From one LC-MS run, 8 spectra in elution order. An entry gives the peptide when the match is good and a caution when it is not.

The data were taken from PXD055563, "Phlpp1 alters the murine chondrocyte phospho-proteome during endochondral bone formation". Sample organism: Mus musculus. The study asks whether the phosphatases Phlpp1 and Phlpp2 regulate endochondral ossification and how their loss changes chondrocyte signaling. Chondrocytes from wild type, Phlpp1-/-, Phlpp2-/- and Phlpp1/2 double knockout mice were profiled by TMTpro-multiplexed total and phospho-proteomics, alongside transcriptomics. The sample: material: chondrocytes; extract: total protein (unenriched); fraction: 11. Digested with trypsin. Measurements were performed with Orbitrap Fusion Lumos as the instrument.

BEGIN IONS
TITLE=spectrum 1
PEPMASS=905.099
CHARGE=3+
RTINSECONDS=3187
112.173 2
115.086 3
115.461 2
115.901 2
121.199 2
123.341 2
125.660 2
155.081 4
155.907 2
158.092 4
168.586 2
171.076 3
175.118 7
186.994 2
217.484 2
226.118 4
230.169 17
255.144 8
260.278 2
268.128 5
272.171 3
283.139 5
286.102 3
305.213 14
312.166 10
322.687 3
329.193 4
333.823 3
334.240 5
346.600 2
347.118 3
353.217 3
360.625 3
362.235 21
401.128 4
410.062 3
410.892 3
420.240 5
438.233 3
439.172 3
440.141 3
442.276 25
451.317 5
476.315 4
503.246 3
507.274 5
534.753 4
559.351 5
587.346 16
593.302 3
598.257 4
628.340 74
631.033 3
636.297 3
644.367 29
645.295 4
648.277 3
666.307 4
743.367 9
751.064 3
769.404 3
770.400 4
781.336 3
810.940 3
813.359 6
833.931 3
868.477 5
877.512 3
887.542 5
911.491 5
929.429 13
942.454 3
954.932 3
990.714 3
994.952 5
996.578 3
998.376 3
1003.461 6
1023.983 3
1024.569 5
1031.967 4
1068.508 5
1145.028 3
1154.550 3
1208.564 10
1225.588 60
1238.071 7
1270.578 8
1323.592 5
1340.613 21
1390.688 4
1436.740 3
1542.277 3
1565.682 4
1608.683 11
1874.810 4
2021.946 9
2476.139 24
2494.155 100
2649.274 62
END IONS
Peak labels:
- 175.118: y1
- 272.171: y2
- 329.193: y3
- 442.276: y4
- 628.340: y6
- 743.367: y7
- 929.429: y9
- 645.295: y12 2+
- 362.235: b1
- 587.346: b3
- 644.367: b4
- 911.491: b7
- 1024.569: b8
- 158.092: y1-NH3
- 255.144: y2-NH3
- 312.166: y3-NH3
- 1068.508: y10-NH3
- 534.753: y10-NH3 2+
- 1225.588: y12-CH4SO
- 636.297: y12-H2O 2+
- 1340.613: y13-CH4SO
- 2021.946: b18-CH4SO
- 334.240: a1
- 559.351: a3
- 996.578: a8
- 268.128: GPP[+15.9949] internal
- 283.139: PQG internal
- 286.102: P[+15.9949]GD internal
- 401.128: P[+15.9949]GDD internal
- 305.213: intact tag
Candidate peptides:
#1 [+304.2071]-GPQGPP[+15.9949]GLP[+15.9949]GDDGM[+15.9949]RGEDGEIGPR, medium
#2 [+304.2071]-GPQGP[+15.9949]PGLP[+15.9949]GDDGM[+15.9949]RGEDGEIGPR, very low

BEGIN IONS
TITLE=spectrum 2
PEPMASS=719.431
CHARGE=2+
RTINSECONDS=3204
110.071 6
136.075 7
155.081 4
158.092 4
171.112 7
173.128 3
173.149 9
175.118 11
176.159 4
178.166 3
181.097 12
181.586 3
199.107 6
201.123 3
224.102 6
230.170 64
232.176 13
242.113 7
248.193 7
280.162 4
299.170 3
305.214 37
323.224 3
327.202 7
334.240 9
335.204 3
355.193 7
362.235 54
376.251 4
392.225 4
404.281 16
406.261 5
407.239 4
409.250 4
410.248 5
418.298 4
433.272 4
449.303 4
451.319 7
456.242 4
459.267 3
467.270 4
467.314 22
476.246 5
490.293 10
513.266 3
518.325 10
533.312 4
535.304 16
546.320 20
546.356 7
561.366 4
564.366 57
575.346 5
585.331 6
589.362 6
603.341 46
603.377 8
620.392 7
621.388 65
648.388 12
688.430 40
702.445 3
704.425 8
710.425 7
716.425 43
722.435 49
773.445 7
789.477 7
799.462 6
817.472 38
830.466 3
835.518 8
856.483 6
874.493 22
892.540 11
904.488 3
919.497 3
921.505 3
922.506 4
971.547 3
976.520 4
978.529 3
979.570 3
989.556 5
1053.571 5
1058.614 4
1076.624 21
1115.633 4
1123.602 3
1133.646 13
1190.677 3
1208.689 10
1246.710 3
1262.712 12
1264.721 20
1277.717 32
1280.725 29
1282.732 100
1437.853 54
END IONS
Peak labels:
- 451.319: y1
- 564.366: y2
- 621.388: y3
- 722.435: y4
- 835.518: y5
- 892.540: y6
- 979.570: y7
- 490.293: y7 2+
- 1076.624: y8
- 362.235: b1
- 546.320: b3
- 603.341: b4
- 716.425: b5
- 817.472: b6
- 874.493: b7
- 546.356: y2-H2O
- 603.377: y3-H2O
- 704.425: y4-H2O
- 1058.614: y8-H2O
- 585.331: b4-H2O
- 799.462: b6-H2O
- 856.483: b7-H2O
- 334.240: a1
- 518.325: a3
- 575.346: a4
- 688.430: a5
- 789.477: a6
- 710.425: prec-H2O 2+
- 1437.853: prec
- 224.102: PSG-H2O internal
- 242.113: PSG internal
- 456.242: PSGLT internal
- 513.266: PSGLTG internal
- 305.214: intact tag
Candidate peptides:
#1 [+304.2071]-GPSGLTGP[+15.9949]K[+304.2071], fairly high
Mods: a TMTpro tag on the N-terminus, oxidation on P8 and a TMTpro tag on K9
Monoisotopic mass: 1436.8484 Da
Species: Mus musculus

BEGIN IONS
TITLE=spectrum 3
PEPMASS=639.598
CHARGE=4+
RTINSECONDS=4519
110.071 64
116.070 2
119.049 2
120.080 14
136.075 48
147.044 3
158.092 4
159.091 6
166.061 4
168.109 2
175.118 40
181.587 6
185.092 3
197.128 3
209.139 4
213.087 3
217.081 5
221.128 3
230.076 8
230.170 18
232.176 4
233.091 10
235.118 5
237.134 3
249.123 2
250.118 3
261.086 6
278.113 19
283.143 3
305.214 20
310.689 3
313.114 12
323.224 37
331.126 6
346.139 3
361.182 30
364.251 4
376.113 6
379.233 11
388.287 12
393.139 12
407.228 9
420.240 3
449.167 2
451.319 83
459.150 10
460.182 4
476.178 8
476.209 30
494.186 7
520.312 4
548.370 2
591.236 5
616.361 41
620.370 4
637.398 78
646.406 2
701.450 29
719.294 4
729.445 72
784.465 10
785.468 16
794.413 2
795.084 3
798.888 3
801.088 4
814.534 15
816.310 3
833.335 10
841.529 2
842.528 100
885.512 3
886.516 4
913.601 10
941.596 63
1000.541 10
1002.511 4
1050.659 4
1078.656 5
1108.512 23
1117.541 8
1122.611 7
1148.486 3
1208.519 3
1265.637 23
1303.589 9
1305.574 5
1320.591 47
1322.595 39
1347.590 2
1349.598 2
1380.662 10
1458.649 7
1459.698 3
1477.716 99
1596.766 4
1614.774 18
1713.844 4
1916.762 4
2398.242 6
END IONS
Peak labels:
- 175.118: y1
- 361.182: y3
- 476.209: y4
- 591.236: y5
- 719.294: y6
- 833.335: y7
- 1265.637: y8
- 1380.662: y9
- 1477.716: y10
- 1614.774: y11
- 1713.844: y12
- 616.361: b3
- 729.445: b4
- 842.528: b5
- 941.596: b6
- 1078.656: b7
- 158.092: y1-NH3
- 816.310: y7-NH3
- 1459.698: y10-H2O
- 1596.766: y11-H2O
- 798.888: y11-H2O 2+
- 701.450: a4
- 814.534: a5
- 913.601: a6
- 1050.659: a7
- 185.092: PD-CO internal
- 209.139: VH-CO internal
- 213.087: PD internal
- 235.118: HP internal
- 237.134: VH internal
- 1002.511: PDK[+304.2071]NQD internal
- 110.071: Imm-H
- 305.214: intact tag
Candidate peptides:
#1 [+304.2071]-Q[-17.0265]LSILVHPDK[+304.2071]NQDDADR, medium

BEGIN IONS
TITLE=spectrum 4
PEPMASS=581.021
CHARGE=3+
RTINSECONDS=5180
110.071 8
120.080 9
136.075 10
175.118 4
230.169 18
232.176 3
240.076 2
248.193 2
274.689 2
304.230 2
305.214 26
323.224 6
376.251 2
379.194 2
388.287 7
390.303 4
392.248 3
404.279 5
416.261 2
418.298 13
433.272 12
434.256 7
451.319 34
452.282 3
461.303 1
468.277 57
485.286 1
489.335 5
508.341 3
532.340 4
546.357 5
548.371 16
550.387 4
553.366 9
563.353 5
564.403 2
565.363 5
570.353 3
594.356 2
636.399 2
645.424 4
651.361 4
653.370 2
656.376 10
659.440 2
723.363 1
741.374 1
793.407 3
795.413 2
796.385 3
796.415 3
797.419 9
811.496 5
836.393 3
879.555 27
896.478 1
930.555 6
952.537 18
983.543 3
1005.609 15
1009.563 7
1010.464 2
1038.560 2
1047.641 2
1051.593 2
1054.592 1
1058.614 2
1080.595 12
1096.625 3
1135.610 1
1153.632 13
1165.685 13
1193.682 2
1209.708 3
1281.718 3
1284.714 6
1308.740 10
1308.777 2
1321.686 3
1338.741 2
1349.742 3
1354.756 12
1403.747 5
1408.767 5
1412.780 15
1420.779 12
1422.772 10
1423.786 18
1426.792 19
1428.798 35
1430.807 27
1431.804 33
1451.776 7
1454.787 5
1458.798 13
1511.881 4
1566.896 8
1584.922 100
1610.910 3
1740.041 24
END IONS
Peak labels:
- 451.319: y1
- 548.371: y2
- 274.689: y2 2+
- 983.543: y6
- 1096.625: y7
- 1209.708: y8
- 1308.777: y9
- 433.272: b1
- 532.340: b2
- 645.424: b3
- 952.537: b6
- 1080.595: b7
- 1193.682: b8
- 1165.685: a8
- 305.214: intact tag
Candidate peptides:
#1 [+304.2071]-QVLLGDQIPK[+304.2071], carrying a sodium ion in place of a proton (+21.982 Da) at an undetermined site, low

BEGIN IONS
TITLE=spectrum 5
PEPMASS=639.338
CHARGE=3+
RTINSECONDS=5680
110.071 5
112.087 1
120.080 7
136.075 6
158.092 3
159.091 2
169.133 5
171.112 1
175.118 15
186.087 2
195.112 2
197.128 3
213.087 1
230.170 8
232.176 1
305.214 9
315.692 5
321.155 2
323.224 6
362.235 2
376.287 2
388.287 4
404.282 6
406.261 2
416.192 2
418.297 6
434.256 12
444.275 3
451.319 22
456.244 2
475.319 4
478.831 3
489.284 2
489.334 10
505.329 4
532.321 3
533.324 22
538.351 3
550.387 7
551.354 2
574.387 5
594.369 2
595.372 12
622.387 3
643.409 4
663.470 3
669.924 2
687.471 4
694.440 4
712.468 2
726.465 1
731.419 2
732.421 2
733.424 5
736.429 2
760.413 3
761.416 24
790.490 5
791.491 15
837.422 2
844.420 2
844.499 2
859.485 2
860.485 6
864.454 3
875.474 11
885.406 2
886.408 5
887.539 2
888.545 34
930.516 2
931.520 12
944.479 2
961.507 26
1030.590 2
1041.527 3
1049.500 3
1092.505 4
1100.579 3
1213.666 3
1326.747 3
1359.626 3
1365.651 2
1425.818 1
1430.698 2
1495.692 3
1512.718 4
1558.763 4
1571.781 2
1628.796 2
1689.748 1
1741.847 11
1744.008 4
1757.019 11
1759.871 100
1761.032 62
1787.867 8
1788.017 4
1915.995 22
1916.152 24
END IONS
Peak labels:
- 175.118: y1
- 875.474: y8
- 1365.651: y13
- 1512.718: y14
- 404.282: b1
- 551.354: b2
- 622.387: b3
- 736.429: b4
- 1041.527: b7
- 1359.626: b10
- 1571.781: b12
- 1628.796: b13
- 158.092: y1-NH3
- 1092.505: y10-NH3
- 1495.692: y14-NH3
- 376.287: a1
- 1915.995: prec
- 112.087: Imm-R-NH3
- 120.080: Imm-F
- 305.214: intact tag
Candidate peptides:
#1 [+304.2071]-VFANAPDSAC[+57.0215]VIGLR, carrying a sodium ion in place of a proton (+21.982 Da) at an undetermined site, low

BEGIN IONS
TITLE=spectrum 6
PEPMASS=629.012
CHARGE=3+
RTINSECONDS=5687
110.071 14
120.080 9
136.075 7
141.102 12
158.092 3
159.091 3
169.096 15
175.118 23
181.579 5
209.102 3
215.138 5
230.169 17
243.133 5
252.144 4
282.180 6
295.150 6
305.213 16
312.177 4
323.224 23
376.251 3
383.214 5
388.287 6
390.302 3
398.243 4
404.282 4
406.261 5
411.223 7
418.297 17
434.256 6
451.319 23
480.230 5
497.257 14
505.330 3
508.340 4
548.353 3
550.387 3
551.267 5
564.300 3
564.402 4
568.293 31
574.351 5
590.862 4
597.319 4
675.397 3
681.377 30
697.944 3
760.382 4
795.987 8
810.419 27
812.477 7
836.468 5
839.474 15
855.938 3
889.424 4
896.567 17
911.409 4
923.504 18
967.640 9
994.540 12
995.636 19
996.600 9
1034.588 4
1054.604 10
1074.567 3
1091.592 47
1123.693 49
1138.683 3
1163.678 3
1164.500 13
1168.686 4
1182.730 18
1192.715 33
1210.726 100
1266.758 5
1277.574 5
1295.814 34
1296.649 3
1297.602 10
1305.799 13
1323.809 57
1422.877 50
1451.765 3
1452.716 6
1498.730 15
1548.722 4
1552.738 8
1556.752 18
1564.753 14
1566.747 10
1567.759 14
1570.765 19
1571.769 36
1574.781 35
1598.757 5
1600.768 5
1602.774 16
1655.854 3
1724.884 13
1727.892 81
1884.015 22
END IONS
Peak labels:
- 451.319: y1
- 564.402: y2
- 812.477: y4
- 996.600: y6
- 1451.765: y9
- 434.256: b1
- 597.319: b2
- 760.382: b3
- 889.424: b4
- 406.261: a1
- 136.075: Imm-Y
- 305.213: intact tag
Candidate peptides:
#1 [+304.2071]-EYYEALPELK[+304.2071] plus a sodium ion in place of a proton (+21.982 Da), site not determined, low

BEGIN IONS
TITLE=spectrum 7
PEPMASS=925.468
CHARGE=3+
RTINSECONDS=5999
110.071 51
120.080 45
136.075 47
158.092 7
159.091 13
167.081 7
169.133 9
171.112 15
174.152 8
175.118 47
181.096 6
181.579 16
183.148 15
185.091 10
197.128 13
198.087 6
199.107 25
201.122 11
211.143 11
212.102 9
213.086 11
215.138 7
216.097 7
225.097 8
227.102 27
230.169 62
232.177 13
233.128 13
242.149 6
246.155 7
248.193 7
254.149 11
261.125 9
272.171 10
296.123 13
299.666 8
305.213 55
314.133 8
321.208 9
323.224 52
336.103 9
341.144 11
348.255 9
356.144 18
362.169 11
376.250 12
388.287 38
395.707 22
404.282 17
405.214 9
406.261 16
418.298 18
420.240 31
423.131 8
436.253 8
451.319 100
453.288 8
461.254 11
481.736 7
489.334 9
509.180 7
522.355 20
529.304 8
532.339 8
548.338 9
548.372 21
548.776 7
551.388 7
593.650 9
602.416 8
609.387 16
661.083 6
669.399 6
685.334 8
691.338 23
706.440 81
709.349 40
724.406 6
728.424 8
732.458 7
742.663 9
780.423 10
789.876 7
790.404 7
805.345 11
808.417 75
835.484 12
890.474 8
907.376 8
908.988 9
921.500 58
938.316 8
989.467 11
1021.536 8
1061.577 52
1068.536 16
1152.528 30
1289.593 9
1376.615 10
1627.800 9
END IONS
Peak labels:
- 451.319: y1
- 522.355: y2
- 609.387: y3
- 706.440: y4
- 835.484: y5
- 1061.577: y7
- 420.240: b1
- 709.349: b4
- 808.417: b5
- 921.500: b6
- 1068.536: b7
- 691.338: b4-H2O
- 790.404: b5-H2O
- 780.423: a5
- 198.087: GSA-H2O internal
- 216.097: GSA internal
- 296.123: EPS-H2O internal
- 314.133: EPS internal
- 336.103: M[+15.9949]MG internal
- 356.144: PEE internal
- 305.213: intact tag
Candidate peptides:
#1 [+304.2071]-N[+0.9840]GMTVLM[+15.9949]MGSADALPEEPSAK[+304.2071], high
Mods: a TMTpro tag on the N-terminus, deamidation on N1, oxidation on M7 and a TMTpro tag on K21
Monoisotopic mass: 2773.3833 Da
Species: Mus musculus

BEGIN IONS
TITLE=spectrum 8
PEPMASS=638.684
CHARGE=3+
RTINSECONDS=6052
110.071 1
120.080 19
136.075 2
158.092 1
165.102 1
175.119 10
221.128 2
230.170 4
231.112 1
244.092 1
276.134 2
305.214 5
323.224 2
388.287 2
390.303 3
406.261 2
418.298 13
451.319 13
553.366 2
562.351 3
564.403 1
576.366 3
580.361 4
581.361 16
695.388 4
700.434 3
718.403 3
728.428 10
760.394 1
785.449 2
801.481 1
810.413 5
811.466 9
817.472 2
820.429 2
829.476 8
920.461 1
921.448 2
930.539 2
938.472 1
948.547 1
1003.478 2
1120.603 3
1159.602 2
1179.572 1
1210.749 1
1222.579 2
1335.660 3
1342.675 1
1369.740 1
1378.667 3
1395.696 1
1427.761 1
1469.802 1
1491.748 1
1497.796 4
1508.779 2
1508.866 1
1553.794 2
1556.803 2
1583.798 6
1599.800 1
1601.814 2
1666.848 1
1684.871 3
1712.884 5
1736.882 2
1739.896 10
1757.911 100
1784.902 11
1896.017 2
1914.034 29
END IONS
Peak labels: nothing assigned
Candidate peptides: unidentified